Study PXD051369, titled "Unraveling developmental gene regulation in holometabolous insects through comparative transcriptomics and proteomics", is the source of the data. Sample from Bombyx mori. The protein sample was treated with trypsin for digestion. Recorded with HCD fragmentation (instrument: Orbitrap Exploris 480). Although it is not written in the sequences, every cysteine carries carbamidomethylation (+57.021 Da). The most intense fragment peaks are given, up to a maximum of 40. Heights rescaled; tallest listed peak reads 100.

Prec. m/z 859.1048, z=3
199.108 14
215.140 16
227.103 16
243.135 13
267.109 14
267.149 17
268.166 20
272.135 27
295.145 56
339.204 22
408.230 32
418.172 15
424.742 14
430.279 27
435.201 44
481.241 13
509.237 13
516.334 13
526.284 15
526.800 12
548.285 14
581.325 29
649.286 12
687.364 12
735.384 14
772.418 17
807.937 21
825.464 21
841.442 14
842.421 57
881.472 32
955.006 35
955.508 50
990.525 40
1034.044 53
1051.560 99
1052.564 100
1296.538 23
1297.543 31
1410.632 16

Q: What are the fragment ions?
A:
m/z 215.140: a(2)
m/z 243.135: b(2)
m/z 268.166: int. GLP
m/z 339.204: int. AGLP
m/z 424.742: y(7)++
m/z 430.279: y(4)
m/z 481.241: a(4)
m/z 509.237: b(4)
m/z 581.325: y(10)++
m/z 687.364: y(12)++
m/z 735.384: y(20)+++
m/z 772.418: y(14)++
m/z 807.937: y(15)++
m/z 881.472: y(16)++
m/z 955.006: y(17)++
m/z 955.508: y(17)++ 13C
m/z 990.525: y(18)++
m/z 1034.044: y(19)++

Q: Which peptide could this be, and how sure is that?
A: LEEHSAFFAGLPDVVDRFDAALR [near certain]